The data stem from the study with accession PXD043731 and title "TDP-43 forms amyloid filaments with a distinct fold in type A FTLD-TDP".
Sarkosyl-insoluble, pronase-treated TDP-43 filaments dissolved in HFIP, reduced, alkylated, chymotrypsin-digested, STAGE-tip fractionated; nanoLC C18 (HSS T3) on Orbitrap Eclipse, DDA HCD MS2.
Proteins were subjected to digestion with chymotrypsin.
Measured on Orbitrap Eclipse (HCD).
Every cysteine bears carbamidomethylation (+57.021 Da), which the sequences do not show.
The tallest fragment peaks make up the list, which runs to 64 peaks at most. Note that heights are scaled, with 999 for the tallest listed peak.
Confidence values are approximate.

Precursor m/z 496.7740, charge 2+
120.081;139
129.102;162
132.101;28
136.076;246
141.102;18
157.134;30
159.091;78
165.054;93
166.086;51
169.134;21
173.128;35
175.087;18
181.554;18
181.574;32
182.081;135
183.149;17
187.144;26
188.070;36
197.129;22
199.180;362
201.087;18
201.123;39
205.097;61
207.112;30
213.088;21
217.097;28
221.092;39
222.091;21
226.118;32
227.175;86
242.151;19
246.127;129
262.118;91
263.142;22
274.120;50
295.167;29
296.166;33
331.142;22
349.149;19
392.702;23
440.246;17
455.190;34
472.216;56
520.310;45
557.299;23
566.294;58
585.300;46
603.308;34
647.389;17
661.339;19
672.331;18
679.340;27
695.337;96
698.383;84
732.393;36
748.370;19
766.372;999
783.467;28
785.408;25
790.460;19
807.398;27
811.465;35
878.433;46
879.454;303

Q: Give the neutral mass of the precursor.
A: Result 991.533 Da; calc: (m/z − 1.00728) × 2.

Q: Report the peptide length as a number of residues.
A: 8 amino acid residues.

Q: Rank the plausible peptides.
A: LLAERDLY, near certain, 99%

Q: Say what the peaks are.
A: 136.076 is imm(Y) | 182.081 is y1 | 199.180 is a2 | 201.087 is int. AE | 227.175 is b2 | 295.167 is y2 | 472.216 is int. AERD | 566.294 is y4 | 695.337 is y5 | 698.383 is b6 | 766.372 is y6 | 783.467 is a7 | 811.465 is b7 | 879.454 is y7